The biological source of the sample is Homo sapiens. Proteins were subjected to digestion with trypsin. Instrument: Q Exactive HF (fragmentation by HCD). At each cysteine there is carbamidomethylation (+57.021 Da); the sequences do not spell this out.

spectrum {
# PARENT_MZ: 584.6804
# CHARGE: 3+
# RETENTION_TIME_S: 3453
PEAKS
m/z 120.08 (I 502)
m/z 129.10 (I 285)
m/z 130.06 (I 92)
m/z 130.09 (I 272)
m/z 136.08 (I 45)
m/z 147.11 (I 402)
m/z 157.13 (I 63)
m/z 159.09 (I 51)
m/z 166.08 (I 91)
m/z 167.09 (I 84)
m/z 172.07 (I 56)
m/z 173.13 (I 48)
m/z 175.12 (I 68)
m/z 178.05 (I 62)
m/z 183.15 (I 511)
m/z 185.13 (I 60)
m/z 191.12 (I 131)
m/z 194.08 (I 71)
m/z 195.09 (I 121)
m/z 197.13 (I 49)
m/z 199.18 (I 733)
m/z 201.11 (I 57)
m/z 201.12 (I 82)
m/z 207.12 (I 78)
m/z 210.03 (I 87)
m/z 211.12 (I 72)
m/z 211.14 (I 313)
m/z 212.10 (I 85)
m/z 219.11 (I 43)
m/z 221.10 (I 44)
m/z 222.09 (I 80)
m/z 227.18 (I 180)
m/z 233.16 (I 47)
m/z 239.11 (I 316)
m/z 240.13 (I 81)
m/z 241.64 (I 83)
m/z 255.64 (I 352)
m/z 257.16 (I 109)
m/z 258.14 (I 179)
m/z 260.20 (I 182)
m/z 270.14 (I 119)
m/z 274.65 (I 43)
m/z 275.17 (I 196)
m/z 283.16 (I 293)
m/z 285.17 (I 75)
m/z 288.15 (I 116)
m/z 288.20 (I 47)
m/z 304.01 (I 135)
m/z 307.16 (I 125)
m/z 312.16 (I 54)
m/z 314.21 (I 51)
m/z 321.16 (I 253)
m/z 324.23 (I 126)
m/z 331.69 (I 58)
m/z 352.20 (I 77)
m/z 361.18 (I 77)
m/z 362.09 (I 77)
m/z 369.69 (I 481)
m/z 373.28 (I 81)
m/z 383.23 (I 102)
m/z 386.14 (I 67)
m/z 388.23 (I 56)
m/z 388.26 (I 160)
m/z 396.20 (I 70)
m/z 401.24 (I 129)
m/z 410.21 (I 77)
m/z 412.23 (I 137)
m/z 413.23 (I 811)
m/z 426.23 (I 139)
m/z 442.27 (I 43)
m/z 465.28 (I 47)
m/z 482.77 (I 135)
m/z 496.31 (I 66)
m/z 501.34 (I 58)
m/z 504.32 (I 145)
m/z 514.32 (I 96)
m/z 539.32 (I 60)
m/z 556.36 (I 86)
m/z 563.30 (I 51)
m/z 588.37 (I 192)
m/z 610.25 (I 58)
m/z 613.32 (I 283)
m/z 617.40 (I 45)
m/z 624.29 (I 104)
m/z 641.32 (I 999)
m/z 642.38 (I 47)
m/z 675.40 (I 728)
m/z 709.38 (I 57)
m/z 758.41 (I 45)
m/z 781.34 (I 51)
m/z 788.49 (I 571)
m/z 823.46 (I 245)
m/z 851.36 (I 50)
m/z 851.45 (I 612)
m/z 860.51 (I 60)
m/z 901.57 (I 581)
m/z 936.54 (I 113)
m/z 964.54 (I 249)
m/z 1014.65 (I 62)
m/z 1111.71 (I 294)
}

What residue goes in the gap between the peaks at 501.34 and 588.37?
Gap 87.03: serine (S), residue mass 87.03.

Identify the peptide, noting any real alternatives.
QRQPMPIILSSLLQK
Assignment confidence: 98%
Other contenders: none close

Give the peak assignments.
129.10  y(1)-H2O
130.09  y(1)-NH3
147.11  y(1)
173.13  internal-LS-CO
183.15  internal-PI-CO
199.18  internal-II-CO
201.12  internal-LS
207.12  b(3)++
211.14  internal-PI
227.18  internal-II
255.64  b(4)++
257.16  y(2)-H2O
258.14  y(2)-NH3
270.14  internal-LSS-H2O
275.17  y(2)
285.17  b(2)
288.15  internal-LSS
312.16  b(5)-H2O++
314.21  internal-ILS
321.16  b(5)++
324.23  internal-PII
361.18  b(6)-NH3++
369.69  b(6)++
388.26  y(3)
396.20  b(3)-NH3
401.24  internal-ILSS
413.23  b(3)
426.23  b(7)++
442.27  internal-SLLQ
482.77  b(8)++
501.34  y(4)
539.32  b(9)++
556.36  y(10)++
588.37  y(5)
613.32  a(5)
624.29  b(5)-NH3
641.32  b(5)
675.40  y(6)
788.49  y(7)
823.46  a(7)
851.45  b(7)
901.57  y(8)
964.54  b(8)
1014.65  y(9)
1111.71  y(10)

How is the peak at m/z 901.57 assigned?
You are looking at y(8) at m/z 901.57, which corresponds to the last 8 residues (ILSSLLQK), charge 1+.

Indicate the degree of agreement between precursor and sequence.
By calculation the m/z is 584.6782, which means an error of +3.8 ppm.

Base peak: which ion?
The m/z 641.32 peak is b(5), meaning the first 5 residues (QRQPM), charge 1+.